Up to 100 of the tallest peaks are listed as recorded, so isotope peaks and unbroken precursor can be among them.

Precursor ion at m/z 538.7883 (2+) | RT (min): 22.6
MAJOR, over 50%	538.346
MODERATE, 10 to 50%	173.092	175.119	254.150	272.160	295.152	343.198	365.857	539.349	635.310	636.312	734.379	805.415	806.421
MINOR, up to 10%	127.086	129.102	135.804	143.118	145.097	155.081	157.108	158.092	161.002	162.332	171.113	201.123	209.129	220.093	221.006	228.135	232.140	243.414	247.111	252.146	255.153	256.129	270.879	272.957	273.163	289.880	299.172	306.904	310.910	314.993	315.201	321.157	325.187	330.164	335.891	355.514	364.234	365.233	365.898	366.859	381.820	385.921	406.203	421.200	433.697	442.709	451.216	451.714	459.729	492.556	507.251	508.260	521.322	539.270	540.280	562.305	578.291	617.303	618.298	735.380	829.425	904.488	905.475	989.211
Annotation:
* 175.119 = y1+
* 406.203 = y4+
* 507.251 = y5+
* 578.291 = y6+
* 635.310 = y7+
* 734.379 = y8+
* 805.415 = y9+
* 904.488 = y10+
* 173.092 = b2+
* 272.160 = b3+
* 343.198 = b4+
* 157.108 = y1-H2O+
* 158.092 = y1-NH3+
* 617.303 = y7-H2O+
* 155.081 = b2-H2O+
* 254.150 = b3-H2O+
* 325.187 = b4-H2O+
* 145.097 = a2+
* 315.201 = a4+
* 143.118 = int. VA-CO
* 171.113 = int. VA
* 201.123 = int. TV
* 228.135 = int. AVG
* 299.172 = int. AVGA
* 255.153 = b3-H2O+ iso1
* 273.163 = b3+ iso1
* 636.312 = y7+ iso1
* 735.380 = y8+ iso1
* 806.421 = y9+ iso1
Call: ATVAVGATSGSR
ID confidence: 99%
Not ruled out: n/a
Modifications: none
Formula: C43H77N15O17
Theoretical neutral mass: 1075.5622 Da
Mass error: -0.1 ppm
Intensity explained: 50%
Cleavages seen: 8 of 11
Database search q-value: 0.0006
Taxon: Salpingoeca rosetta
Measured neutral mass: 1075.562 Da
Residues the ladder does not order: A1-T2, S9-S11

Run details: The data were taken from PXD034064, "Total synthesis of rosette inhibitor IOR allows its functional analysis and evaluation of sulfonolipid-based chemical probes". The protease here was trypsin.